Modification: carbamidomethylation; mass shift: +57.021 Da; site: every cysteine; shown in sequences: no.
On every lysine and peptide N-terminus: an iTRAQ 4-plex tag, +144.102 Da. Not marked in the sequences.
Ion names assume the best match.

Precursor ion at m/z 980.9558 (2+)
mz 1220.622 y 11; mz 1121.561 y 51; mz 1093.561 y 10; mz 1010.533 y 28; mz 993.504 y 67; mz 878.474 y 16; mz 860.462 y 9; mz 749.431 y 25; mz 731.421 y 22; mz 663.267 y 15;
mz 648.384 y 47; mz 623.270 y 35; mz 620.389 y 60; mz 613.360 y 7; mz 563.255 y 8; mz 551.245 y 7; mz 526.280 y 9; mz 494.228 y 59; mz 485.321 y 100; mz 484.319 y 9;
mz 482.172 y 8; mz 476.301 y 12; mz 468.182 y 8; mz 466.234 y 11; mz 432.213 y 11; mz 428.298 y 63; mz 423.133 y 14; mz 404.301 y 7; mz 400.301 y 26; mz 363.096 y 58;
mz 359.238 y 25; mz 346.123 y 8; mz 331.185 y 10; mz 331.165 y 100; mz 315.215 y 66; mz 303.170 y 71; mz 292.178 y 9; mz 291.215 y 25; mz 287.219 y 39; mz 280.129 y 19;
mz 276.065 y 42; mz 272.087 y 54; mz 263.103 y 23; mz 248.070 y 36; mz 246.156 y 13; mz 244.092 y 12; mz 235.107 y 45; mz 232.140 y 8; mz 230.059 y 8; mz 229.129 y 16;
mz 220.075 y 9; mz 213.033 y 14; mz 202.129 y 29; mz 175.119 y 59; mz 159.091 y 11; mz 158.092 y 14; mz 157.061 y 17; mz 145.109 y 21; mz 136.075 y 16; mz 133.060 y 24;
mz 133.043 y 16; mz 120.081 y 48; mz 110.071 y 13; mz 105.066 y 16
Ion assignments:
- 120.081: immonium F
- 133.043: immonium C(cam)
- 133.060: y1+
- 136.075: immonium Y
- 145.109: tag ion
- 202.129: b1+
- 220.075: int SC-CO
- 230.059: int SC-H2O
- 244.092: int DQ
- 248.070: int SC
- 263.103: y2-NH3+
- 276.065: int CD
- 280.129: y2+
- 287.219: a2+
- 315.215: b2+
- 346.123: int TED
- 363.096: int SCD
- 400.301: a3+
- 423.133: int CDF
- 428.298: b3+
- 485.321: b4+
- 620.389: a5+
- 648.384: b5+
- 731.421: b6-H2O+
- 749.431: b6+
- 860.462: b7-H2O+
- 878.474: b7+
- 993.504: b8+
- 1093.561: a9+
- 1121.561: b9+
- 1220.622: b10+
Sequence: GILGYTEDQVVSCDFN
Confidence: near certain, 98%
PTMs: only the fixed ones
Formula: C82[13C]3H129N20[15N]O30S
Intensity explained: 57%
Neutral mass: 1959.897 Da
Termini: one end was not made by the enzyme
Residues whose order the peaks leave open: V11-D14

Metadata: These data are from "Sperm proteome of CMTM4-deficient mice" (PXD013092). The sample originates from Mus musculus. The sample: material: sperm; itraq mix: Cmtm4 knockout and wild type. Protein digestion was performed with trypsin. Acquisition was done on Q Exactive.